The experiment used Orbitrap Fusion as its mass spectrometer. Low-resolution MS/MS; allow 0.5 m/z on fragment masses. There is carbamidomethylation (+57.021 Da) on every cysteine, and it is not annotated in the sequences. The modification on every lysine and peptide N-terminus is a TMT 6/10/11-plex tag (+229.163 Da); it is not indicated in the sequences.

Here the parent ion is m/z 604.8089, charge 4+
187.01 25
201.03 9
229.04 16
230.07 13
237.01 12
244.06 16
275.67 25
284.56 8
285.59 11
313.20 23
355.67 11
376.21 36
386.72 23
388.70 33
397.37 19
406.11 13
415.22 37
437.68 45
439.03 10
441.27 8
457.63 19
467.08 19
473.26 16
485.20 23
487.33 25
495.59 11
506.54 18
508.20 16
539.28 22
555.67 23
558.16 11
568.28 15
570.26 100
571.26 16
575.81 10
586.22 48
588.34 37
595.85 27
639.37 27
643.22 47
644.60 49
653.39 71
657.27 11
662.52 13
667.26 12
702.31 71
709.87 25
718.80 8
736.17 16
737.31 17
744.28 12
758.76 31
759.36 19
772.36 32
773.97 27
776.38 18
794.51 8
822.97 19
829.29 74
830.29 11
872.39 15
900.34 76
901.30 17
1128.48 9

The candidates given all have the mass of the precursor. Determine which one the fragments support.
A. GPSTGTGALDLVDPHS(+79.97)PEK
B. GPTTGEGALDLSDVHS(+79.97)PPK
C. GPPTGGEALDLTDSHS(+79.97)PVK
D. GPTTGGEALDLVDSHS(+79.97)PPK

Which one? B, GPTTGEGALDLSDVHS(+79.97)PPK. Series b and y, matched ions: 2 for A, 22 for B, 4 for C and 19 for D.

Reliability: very high, 99%
Ions assigned:
* 237.01 = y(2)^2
* 285.59 = y(3)^2
* 376.21 = y(1)
* 388.70 = y(5)-98^2
* 415.22 = b(7)^2
* 437.68 = y(5)^2
* 473.26 = y(2)
* 485.20 = b(3)
* 487.33 = y(6)^2
* 555.67 = b(10)-18^2
* 568.28 = b(4)-18
* 570.26 = y(3)
* 571.26 = y(3) 13C
* 586.22 = b(4)
* 588.34 = y(8)^2
* 595.85 = y(9)-98^2
* 639.37 = y(4)-98
* 643.22 = b(5)
* 644.60 = y(9)^2 or y(16)^3
* 653.39 = y(10)-98^2
* 702.31 = y(10)^2
* 709.87 = y(11)-98^2
* 737.31 = y(4)
* 744.28 = a(6)
* 758.76 = y(11)^2
* 772.36 = b(6) or b(14)^2
* 773.97 = y(13)-98^2
* 776.38 = y(5)-98
* 794.51 = y(12)^2
* 822.97 = y(13)^2
* 829.29 = b(7)
* 830.29 = b(7) 13C
* 872.39 = a(8)
* 900.34 = b(8)
* 901.30 = b(8) 13C
* 1128.48 = b(10)